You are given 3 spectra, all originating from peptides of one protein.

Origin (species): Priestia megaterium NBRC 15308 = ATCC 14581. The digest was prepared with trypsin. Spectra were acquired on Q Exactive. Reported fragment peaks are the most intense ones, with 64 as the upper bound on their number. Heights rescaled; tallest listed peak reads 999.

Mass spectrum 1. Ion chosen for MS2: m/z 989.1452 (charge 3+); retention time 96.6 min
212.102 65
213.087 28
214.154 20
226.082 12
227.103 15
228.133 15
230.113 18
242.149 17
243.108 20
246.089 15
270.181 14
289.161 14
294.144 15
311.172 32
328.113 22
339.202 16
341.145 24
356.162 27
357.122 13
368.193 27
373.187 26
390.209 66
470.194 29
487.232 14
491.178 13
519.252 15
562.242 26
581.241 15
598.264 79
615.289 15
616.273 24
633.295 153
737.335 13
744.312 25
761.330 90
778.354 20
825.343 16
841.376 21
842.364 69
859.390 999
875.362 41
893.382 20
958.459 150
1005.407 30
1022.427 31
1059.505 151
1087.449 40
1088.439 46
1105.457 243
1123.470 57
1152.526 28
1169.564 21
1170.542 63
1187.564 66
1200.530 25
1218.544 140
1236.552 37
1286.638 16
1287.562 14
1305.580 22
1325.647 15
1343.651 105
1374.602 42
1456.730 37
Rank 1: QLMNQYDETLSSVIGVQTVPENETNR (almost certain)
Fragment assignments: 212.102 (internal QT-H2O), 214.154 (a2), 227.103 (internal PE), 228.133 (internal VQ), 230.113 (internal QT), 242.149 (b2), 243.108 (internal NQ), 246.089 (internal MN), 270.181 (internal VIG), 289.161 (y2), 341.145 (internal PEN), 356.162 (b3-NH3), 373.187 (b3), 390.209 (y3), 487.232 (b4), 519.252 (y4), 598.264 (b5-NH3), 615.289 (b5), 616.273 (y5-NH3), 633.295 (y5), 761.330 (b6-NH3), 778.354 (b6), 841.376 (y7-H2O), 842.364 (y7-NH3), 859.390 (y7), 875.362 (b7-H2O), 893.382 (b7), 958.459 (y8), 1005.407 (b8-NH3), 1022.427 (b8), 1059.505 (y9), 1105.457 (b9-H2O), 1123.470 (b9), 1169.564 (y10-H2O), 1170.542 (y10-NH3), 1187.564 (y10), 1218.544 (b10-H2O), 1236.552 (b10), 1286.638 (y11), 1305.580 (b11-H2O), 1325.647 (y12-H2O), 1343.651 (y12), 1456.730 (y13)

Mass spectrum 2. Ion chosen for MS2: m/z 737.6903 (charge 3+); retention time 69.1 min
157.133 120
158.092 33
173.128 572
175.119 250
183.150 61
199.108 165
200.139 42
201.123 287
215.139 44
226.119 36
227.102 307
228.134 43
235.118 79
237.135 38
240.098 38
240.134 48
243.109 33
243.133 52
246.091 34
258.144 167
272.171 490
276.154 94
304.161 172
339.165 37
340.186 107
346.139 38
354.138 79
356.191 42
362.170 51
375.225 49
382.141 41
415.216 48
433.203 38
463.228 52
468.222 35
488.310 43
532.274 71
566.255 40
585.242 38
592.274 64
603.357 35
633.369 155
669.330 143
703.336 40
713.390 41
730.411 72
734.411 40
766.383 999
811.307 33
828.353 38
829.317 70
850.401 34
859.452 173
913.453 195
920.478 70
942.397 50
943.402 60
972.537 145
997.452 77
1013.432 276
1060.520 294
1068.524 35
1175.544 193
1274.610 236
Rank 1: AIEDHFDNAPELEQNLVEK (almost certain)
Fragment assignments: 157.133 (a2), 258.144 (y2-H2O), 276.154 (y2), 375.225 (y3), 488.310 (y4), 566.255 (b5), 713.390 (y6-NH3), 730.411 (y6), 828.353 (b7), 859.452 (y7), 942.397 (b8), 972.537 (y8), 1013.432 (b9)
Looks chimeric with: TVVDFFPHVEER, charge 2, m/z 737.87; its peaks: 175.119 (y1), 201.123 (b2), 304.161 (y2), 415.216 (b4), 433.203 (y3), 532.274 (y4), 669.330 (y5), 766.383 (y6), 913.453 (y7), 1060.520 (y8), 1175.544 (y9), 1274.610 (y10)

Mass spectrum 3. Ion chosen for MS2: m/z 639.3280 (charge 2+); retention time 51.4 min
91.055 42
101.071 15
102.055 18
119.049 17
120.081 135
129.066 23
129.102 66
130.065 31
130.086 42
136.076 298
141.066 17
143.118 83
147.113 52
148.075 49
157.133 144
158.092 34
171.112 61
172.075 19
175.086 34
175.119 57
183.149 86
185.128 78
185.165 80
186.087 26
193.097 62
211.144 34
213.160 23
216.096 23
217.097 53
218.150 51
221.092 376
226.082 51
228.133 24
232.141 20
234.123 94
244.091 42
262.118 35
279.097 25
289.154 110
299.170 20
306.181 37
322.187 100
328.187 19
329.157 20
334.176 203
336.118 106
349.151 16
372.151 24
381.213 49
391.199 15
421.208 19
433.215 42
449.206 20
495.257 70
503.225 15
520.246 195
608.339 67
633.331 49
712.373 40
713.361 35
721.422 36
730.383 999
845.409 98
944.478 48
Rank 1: YGIVDPISSNGR (almost certain)
Fragment assignments: 136.076 (immonium Y), 143.118 (internal GI-CO), 158.092 (y1-NH3), 171.112 (internal GI), 175.119 (y1), 183.149 (internal PI-CO), 185.165 (internal IV-CO), 193.097 (a2), 211.144 (internal PI), 213.160 (internal IV), 221.092 (b2), 232.141 (y2), 306.181 (a3), 328.187 (internal IVD), 329.157 (y3-NH3), 334.176 (b3), 433.215 (y4), 503.225 (y5-NH3), 520.246 (y5), 633.331 (y6), 712.373 (y7-H2O), 713.361 (y7-NH3), 730.383 (y7), 845.409 (y8), 944.478 (y9)
Looks chimeric with: LANEQLLNYAK, charge 2, m/z 638.85; its peaks: 147.113 (y1), 185.128 (b2), 218.150 (y2), 299.170 (b3), 381.213 (y3), 495.257 (y4), 608.339 (y5), 721.422 (y6)

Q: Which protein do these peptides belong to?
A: UTP--glucose-1-phosphate uridylyltransferase (galU_2, A0AAX6BFZ8).

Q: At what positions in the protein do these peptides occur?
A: AIEDHFDNAPELEQNLVEK (63-81), QLMNQYDETLSSVIGVQTVPENETNR (143-168), YGIVDPISSNGR (169-180).

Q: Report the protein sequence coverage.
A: Covered: 57 of 293 residues = 19%.